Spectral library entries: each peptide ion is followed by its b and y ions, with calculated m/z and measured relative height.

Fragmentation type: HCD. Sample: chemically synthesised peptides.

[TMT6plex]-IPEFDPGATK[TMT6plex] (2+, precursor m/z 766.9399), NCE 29
343.254,"89.0"[b1]  376.276,"5.0"[y1]  477.323,"4.0"[y2]  569.350,"5.0"[b3]  595.816,"21.0"[y9 2+]
605.382,"2.0"[y4]  702.435,"100.0"[y5]  716.418,"3.0"[b4]  817.462,"4.0"[y6]  831.445,"63.0"[b5]
964.530,"4.0"[y7]  1190.625,"80.0"[y9]

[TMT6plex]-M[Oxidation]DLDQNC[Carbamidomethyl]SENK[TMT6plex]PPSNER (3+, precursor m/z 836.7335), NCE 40
175.119,"40.0"[y1]  304.162,"5.0"[y2]  377.206,"4.0"[b1]  418.204,"5.0"[y3]  492.233,"9.0"[b2]
505.237,"4.0"[y4]  528.804,"8.0"[y7 2+]  585.825,"12.0"[y8 2+]  602.289,"15.0"[y5]  693.862,"5.0"[y10 2+]
699.342,"100.0"[y6]  720.344,"8.0"[b4]  773.878,"7.0"[y11 2+]  830.899,"6.0"[y12 2+]  848.402,"8.0"[b5]
894.928,"19.0"[y13 2+]  952.442,"6.0"[y14 2+]  962.445,"5.0"[b6]  1008.984,"8.0"[y15 2+]  1056.600,"6.0"[y7]
1066.497,"7.0"[y16 2+]  1170.643,"6.0"[y8]  1386.718,"4.0"[y10]

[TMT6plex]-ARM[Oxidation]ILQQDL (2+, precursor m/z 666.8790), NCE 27
132.102,"3.0"[y1]  247.129,"6.0"[y2]  301.207,"3.0"[b1]  359.218,"1.0"[b4 2+]  375.187,"10.0"[y3]
415.760,"2.0"[b5 2+]  457.308,"2.0"[b2]  479.789,"10.0"[b6 2+]  503.246,"5.0"[y4]  543.818,"26.0"[b7 2+]
601.332,"100.0"[b8 2+]  616.330,"2.0"[y5]  717.428,"3.0"[b4]  830.512,"6.0"[b5]  958.571,"4.0"[b6]
1086.629,"2.0"[b7]

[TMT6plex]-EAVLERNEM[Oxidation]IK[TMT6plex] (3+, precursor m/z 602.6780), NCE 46
359.213,"41.0"[b1]  376.276,"61.0"[y1]  430.250,"69.0"[b2]  464.277,"15.0"[b6 2+]  489.360,"30.0"[y2]
521.298,"9.0"[b7 2+]  529.318,"100.0"[b3]  585.819,"16.0"[b8 2+]  636.395,"1.0"[y3]  642.402,"54.0"[b4]
765.438,"5.0"[y4]  771.445,"34.0"[b5]  1041.589,"2.0"[b7]  1170.632,"3.0"[b8]